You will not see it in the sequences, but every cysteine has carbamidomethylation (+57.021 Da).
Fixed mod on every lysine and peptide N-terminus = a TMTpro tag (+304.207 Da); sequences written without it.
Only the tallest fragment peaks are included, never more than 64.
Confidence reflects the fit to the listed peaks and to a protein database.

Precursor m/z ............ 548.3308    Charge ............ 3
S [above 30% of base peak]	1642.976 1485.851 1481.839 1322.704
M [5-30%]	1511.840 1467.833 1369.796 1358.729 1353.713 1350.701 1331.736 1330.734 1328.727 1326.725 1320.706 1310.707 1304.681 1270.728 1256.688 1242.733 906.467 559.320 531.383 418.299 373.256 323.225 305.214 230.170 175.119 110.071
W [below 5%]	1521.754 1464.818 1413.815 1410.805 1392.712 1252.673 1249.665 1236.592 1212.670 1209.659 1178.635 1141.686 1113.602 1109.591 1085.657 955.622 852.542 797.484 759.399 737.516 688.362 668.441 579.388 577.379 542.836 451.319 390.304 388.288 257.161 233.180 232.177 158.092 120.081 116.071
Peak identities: y1 (175.119) | y3 (373.256) | y5 (559.320) | y6 (688.362) | y7 (759.399) | y8 (906.467) | b1 (737.516) | b3 (955.622) | b4 2+ (542.836) | b5 (1141.686) | b6 (1270.728) | b7 (1369.796) | y1-NH3 (158.092) | y2-NH3 (257.161) | a6 (1242.733) | prec (1642.976) | imm F (120.081) | intact tag (305.214)
Call: KFAEGEVVR
Probability: 99%
Mods: only the fixed ones | Molecular formula: C62[13C]14H125N15[15N]4O20 | Monoisotopic mass: 1641.9699 Da | Precursor mass error: +0.4 ppm | Bond coverage: 8 of 8 | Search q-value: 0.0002 | Observed mass: 1641.971 Da

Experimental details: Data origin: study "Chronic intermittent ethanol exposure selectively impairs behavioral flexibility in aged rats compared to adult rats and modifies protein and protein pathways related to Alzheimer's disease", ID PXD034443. The origin of the sample is Rattus norvegicus. Conditions of this sample: material: hippocampus; time: aged (70 weeks old at start); tmt mix: ethanol gavage and water gavage rats; fraction: 6. Protease for the digest: trypsin. Spectrometer: Q Exactive HF.